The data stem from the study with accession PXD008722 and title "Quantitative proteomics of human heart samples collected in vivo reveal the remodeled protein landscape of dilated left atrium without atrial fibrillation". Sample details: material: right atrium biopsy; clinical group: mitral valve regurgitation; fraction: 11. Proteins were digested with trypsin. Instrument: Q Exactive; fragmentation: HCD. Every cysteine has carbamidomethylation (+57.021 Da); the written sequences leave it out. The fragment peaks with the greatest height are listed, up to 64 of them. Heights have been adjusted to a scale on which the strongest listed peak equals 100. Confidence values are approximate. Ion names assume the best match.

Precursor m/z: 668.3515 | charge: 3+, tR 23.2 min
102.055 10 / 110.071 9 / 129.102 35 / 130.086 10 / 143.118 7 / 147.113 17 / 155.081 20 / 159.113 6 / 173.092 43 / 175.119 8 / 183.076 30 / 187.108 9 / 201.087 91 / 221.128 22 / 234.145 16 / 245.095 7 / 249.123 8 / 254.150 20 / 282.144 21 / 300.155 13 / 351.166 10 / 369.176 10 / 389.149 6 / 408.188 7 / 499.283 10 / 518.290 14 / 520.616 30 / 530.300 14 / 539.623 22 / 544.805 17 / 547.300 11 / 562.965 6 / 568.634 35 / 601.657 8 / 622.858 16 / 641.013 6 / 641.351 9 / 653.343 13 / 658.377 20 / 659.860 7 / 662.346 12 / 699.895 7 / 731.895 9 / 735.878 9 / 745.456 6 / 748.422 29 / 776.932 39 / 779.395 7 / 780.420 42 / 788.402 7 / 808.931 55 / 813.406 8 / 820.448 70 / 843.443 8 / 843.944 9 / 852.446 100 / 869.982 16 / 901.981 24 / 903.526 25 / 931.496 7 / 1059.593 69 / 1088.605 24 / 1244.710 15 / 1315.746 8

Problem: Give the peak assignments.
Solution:
m/z 147.113: y1
m/z 234.145: y2
m/z 1059.593: y9
m/z 530.300: y9 2+
m/z 1244.710: y11
m/z 622.858: y11 2+
m/z 1315.746: y12
m/z 658.377: y12 2+
m/z 731.895: y13 2+
m/z 780.420: y14 2+
m/z 808.931: y15 2+
m/z 852.446: y16 2+
m/z 568.634: y16 3+
m/z 901.981: y17 2+
m/z 601.657: y17 3+
m/z 201.087: b2
m/z 300.155: b3
m/z 129.102: y1-H2O
m/z 130.086: y1-NH3
m/z 699.895: y13-CH4SO 2+
m/z 748.422: y14-CH4SO 2+
m/z 776.932: y15-CH4SO 2+
m/z 820.448: y16-CH4SO 2+
m/z 843.443: y16-H2O 2+
m/z 869.982: y17-CH4SO 2+
m/z 183.076: b2-H2O
m/z 282.144: b3-H2O
m/z 369.176: b4-H2O
m/z 102.055: a1
m/z 173.092: a2
m/z 662.346: precursor-H2O 3+
m/z 155.081: internal GP
m/z 159.113: internal VS-CO
m/z 187.108: internal VS
m/z 245.095: internal PM[Oxidation]
m/z 389.149: internal SGPM[Oxidation]
m/z 843.944: y16-H2O 2+ iso1

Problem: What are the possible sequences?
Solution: {"EAVSGPM[Oxidation]AGKPFRPQSLSK": "99%"}